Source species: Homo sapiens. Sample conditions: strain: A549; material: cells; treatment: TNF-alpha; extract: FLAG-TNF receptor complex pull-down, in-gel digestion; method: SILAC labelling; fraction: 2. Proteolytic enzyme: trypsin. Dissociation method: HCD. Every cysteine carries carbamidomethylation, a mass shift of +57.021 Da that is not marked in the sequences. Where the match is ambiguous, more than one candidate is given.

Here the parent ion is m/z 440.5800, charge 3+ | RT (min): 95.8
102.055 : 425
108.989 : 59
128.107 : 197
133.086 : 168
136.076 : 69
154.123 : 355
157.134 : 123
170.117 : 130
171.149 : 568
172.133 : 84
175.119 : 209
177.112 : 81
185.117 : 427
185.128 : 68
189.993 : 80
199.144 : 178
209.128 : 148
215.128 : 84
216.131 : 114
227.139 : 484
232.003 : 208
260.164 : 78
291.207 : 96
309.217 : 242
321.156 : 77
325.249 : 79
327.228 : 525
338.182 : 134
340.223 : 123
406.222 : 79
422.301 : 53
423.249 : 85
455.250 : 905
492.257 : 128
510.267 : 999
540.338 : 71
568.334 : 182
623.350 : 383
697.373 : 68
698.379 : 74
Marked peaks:
mz,ion
175.119,y1 +R
338.182,y2 +Y
510.267,y4 +AT
623.350,y5 +I
227.139,b2 +[+42.0106]-LA
340.223,b3 +L
455.250,b4 +D
568.334,b5 +L
697.373,b6 +E
321.156,y2-NH3
492.257,y4-H2O
209.128,b2-H2O
128.107,a1
199.144,a2
540.338,a5
157.134,internal AL-CO
185.128,internal AL
102.055,E immonium
136.076,Y immonium
Match: [+42.0106]-LALDLEIATYR
Assignment confidence: 50%
Other contenders: [+42.0106]-LALDIEIATYR (prob. 50%)